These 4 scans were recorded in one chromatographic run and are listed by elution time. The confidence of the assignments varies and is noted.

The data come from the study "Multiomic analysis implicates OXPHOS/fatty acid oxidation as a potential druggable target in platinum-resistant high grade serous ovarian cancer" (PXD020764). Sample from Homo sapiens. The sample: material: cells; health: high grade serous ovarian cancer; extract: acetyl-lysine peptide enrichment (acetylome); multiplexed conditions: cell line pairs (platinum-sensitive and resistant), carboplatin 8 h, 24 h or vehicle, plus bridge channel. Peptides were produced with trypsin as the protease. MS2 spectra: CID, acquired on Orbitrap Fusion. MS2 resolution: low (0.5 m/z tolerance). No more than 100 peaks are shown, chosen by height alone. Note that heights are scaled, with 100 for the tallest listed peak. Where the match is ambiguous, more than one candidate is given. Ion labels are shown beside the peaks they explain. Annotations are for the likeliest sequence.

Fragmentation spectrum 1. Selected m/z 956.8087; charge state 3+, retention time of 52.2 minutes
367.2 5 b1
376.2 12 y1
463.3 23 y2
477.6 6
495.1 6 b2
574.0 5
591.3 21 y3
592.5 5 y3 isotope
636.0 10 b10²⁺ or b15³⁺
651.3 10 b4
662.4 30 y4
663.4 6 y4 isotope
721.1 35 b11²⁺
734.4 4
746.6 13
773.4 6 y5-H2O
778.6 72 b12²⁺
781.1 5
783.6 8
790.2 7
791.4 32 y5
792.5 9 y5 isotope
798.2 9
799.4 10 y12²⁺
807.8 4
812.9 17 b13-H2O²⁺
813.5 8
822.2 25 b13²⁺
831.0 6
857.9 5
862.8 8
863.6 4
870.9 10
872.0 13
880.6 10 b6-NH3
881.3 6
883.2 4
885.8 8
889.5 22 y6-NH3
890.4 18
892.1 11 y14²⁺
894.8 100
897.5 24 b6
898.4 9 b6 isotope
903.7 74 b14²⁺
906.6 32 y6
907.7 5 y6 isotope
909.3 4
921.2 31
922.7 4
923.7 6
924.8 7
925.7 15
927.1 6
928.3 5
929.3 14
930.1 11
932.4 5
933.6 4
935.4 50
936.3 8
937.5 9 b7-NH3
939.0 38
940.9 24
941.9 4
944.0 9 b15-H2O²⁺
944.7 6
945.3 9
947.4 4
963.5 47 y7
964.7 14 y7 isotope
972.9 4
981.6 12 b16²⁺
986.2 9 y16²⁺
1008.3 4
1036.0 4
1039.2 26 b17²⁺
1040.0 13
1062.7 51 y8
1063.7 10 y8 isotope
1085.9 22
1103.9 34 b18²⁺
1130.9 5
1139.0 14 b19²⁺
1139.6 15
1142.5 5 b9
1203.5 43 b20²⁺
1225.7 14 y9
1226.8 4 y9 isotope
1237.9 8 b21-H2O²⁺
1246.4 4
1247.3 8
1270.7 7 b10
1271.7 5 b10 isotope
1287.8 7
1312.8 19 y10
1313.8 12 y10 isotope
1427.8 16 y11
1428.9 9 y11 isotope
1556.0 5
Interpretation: [TMT6plex]-HQGVM[Oxidation]VGMGQK[Acetyl]DSYVGDEAQSK[TMT6plex] as its M+1 isotope
Probability correct: 0.98

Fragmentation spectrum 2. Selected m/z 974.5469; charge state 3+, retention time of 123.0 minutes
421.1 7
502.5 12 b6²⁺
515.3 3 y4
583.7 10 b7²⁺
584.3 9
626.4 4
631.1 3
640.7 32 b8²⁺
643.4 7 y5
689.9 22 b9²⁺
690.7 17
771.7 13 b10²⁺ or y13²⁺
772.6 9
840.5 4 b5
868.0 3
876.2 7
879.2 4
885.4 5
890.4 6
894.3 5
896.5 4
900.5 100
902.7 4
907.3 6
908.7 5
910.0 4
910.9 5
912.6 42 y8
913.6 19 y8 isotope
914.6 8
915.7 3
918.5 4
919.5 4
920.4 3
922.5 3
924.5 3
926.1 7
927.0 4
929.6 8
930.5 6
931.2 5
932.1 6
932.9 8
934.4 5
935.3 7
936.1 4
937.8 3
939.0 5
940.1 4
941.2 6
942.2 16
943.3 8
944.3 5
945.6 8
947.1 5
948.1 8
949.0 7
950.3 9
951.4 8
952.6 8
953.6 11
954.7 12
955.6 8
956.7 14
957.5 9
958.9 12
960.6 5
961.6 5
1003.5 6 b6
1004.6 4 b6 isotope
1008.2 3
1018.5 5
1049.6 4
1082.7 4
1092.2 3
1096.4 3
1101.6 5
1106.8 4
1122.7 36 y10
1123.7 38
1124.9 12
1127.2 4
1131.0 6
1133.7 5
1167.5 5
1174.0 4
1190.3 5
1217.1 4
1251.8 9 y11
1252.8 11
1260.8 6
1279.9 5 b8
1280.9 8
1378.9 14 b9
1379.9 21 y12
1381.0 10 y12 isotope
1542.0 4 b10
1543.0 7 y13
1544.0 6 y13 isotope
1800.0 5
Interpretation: [TMT6plex]-K[Acetyl]LAQQYYLVYQEPIPTAQLVQR as its M+1 isotope
Probability correct: 0.50
Runners-up: [TMT6plex]-K[Acetyl]LAQQYYLVYQ[Deamidated]EPIPTAQLVQR, probability 0.50

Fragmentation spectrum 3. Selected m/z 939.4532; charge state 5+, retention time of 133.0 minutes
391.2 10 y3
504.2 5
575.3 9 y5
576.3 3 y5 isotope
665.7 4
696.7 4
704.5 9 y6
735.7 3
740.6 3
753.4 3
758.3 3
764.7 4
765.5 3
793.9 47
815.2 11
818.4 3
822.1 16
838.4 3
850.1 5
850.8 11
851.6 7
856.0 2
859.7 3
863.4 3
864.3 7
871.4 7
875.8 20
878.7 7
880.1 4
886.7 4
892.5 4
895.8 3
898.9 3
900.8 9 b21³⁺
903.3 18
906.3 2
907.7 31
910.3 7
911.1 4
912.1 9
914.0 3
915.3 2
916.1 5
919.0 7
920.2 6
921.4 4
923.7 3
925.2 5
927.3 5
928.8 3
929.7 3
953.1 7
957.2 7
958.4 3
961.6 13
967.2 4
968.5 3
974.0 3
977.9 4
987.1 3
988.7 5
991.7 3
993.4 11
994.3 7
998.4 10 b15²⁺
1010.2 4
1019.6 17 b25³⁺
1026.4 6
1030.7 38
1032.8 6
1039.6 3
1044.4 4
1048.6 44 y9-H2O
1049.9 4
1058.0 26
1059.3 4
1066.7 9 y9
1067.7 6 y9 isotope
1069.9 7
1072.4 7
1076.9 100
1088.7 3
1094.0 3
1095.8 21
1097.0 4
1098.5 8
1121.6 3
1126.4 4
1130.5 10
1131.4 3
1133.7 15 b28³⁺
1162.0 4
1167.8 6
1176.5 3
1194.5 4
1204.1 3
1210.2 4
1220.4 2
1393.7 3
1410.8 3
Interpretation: [TMT6plex]-QTGRPEMVVGWYHSHPGFGC[Carbamidomethyl]WLSGVDINTQQSFEALSER as its M+1 isotope
Probability correct: 0.85
Runners-up: something else, probability 0.15

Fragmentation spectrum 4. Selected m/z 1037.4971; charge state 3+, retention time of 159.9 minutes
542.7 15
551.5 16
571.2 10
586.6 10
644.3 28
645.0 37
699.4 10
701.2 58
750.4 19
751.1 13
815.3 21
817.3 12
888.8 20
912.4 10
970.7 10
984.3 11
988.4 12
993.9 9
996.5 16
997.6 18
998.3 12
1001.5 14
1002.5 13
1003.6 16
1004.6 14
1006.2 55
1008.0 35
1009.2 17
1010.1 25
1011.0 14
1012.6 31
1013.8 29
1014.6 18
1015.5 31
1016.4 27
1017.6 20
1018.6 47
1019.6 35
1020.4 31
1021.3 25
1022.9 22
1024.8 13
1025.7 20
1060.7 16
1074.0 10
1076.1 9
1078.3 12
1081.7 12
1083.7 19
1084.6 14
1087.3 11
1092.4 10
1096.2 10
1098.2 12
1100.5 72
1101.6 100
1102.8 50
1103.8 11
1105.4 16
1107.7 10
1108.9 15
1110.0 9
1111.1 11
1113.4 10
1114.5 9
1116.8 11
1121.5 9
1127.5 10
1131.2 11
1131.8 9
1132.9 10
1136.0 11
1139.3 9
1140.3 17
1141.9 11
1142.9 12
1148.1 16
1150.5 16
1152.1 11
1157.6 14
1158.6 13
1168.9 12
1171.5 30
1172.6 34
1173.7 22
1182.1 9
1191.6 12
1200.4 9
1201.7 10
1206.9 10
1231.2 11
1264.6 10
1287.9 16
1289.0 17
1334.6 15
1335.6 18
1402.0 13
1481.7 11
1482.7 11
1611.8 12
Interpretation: not identified